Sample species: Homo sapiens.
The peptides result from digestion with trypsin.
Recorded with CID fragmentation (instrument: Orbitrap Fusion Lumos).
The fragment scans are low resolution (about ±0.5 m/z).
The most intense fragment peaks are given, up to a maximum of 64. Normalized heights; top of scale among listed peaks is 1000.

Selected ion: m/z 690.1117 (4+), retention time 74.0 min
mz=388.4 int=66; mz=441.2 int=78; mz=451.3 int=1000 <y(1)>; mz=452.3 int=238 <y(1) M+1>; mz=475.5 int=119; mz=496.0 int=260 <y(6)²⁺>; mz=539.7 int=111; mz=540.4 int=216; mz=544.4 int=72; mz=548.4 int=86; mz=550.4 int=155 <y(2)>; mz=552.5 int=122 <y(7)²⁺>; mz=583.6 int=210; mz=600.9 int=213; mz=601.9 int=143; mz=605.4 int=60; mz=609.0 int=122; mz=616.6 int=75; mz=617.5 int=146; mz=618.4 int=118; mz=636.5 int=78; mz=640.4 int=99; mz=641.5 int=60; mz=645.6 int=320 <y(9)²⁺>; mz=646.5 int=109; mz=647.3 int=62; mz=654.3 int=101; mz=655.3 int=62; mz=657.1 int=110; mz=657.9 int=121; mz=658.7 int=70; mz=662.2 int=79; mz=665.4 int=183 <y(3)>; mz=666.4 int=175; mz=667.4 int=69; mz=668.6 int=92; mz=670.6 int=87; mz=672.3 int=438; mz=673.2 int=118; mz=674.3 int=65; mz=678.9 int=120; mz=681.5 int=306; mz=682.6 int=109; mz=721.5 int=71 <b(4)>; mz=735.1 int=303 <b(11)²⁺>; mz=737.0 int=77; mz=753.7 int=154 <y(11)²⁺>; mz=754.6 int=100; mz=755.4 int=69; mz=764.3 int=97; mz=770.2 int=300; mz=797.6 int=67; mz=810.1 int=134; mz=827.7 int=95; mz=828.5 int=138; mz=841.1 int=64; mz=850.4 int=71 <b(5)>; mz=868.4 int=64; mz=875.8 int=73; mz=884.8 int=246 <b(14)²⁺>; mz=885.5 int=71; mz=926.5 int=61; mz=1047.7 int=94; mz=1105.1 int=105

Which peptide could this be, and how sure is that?
[+304.2071]-SLSEEVESSESGELPEVDVK[+304.2071] 99%

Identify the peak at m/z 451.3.
m/z 451.3: y(1), the last residue (K), charge 1+.